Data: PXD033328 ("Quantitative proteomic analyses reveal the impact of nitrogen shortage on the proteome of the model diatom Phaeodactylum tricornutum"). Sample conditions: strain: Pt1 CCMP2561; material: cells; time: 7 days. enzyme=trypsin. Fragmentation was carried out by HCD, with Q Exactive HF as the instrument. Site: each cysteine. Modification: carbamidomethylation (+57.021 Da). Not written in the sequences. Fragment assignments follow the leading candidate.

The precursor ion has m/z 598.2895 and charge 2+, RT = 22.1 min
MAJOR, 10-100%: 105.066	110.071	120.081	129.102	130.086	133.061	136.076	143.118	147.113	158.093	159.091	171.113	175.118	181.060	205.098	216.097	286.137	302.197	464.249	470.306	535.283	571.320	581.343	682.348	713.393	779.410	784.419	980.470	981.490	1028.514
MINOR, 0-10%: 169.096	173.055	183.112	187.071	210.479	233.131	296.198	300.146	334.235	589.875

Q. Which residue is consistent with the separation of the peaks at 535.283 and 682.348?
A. Difference 147.065, in line with phenylalanine (F) (residue mass 147.068).

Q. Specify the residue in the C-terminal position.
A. Arginine [R].

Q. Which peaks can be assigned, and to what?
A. y1 (175.118), y4 (464.249), y5 (535.283), y6 (682.348), y7 (779.410), y9 (980.470), b2 (216.097), y1-NH3 (158.093), F immonium (120.081)

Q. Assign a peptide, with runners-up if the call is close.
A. SQSNPFASTTR
Reliability: 99%

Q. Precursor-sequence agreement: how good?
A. Referenced to the computed m/z of 598.2887, the error is +1.3 ppm.